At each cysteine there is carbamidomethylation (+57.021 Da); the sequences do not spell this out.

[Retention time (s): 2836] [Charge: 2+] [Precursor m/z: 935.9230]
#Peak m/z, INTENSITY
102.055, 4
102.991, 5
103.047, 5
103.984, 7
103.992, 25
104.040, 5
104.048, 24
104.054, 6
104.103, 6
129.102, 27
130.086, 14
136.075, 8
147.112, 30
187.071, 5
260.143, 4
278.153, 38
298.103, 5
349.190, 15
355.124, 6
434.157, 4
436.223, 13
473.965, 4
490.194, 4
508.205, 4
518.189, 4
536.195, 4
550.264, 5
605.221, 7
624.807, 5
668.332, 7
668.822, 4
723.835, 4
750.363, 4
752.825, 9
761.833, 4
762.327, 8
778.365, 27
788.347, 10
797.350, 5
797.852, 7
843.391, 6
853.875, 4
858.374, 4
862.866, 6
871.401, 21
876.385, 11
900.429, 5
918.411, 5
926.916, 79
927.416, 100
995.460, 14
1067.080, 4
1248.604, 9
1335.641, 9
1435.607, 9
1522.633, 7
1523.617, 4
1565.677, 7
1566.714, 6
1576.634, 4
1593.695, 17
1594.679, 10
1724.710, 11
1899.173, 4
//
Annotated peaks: a1 102.055; imm. M 104.054; y1-H2O 129.102; y1-NH3 130.086; imm. Y 136.075; y1 147.112; b2 187.071; y2-H2O 260.143; y2 278.153; b3-H2O 298.103; y3 349.190; b4-H2O 355.124; y4 436.223; a5 508.205; b5-H2O 518.189; b5 536.195; y5 550.264; b6-H2O 605.221; y12++ 624.807; y13++ 668.332; b15-H2O++ 752.825; b15++ 761.833; y15++ 778.365; b16-H2O++ 788.347; b16++ 797.350; b16++ isotope 797.852; b17-H2O++ 853.875; b8-H2O 858.374; b17++ 862.866; y17++ 871.401; b8 876.385; precursor-H2O++ 926.916; precursor-NH3++ 927.416; y10 995.460; y12 1248.604; y13 1335.641; b14 1435.607; b15 1522.633; b16 1593.695; b17 1724.710
Best match: EGEGYSPRPGGSFNSAMK
Confidence in the match: 99%
Could also be: n/a
PTMs: none; Formula: C79H119N23O28S; Share of listed intensity explained: 78%; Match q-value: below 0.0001; From protein: RRM domain-containing protein (AXG93_3102s1600, A0A176W9H5); Protein positions: 196-213; Protein's organism: Marchantia polymorpha; Observed mass: 1869.831 Da

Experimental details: The specimen is from Marchantia polymorpha. Cleaved with trypsin. Mass spectrometer: Q Exactive Plus. Fragmentation method: HCD.